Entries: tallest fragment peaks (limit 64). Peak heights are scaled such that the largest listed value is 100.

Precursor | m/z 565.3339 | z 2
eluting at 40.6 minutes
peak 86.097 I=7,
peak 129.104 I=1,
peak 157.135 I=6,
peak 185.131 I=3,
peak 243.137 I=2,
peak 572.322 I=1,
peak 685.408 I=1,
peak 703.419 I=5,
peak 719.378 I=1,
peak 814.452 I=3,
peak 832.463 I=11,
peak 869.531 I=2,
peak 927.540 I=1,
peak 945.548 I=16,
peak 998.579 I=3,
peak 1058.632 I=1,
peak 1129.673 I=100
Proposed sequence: ALLEGRTKEL, 0.99
Elemental formula: C49H88N14O16 | Theoretical neutral mass: 1128.6503 Da | Precursor error: +2.6 ppm | Bond coverage: 6 of 9 | Stretches of unproven order: G5-K8
Explained peaks:
703.419 → y6
832.463 → y7
945.548 → y8
1058.632 → y9
185.131 → b2
869.531 → b8
998.579 → b9
243.137 → y2-H2O
685.408 → y6-H2O
814.452 → y7-H2O
927.540 → y8-H2O
157.135 → a2
1129.673 → p
86.097 → L/I immonium

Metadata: This sample is of Homo sapiens origin. Conditions of this sample: run type: fraction series; strain: SK-N-MC expressing HLA-A*02:01; material: cells; health: Ewing sarcoma; treatment: untreated; extract: HLA class I peptides (bb7.2 immunoprecipitation); fraction: 7. Enzyme: none (no digestion step). Mass spectrometer: Orbitrap Fusion.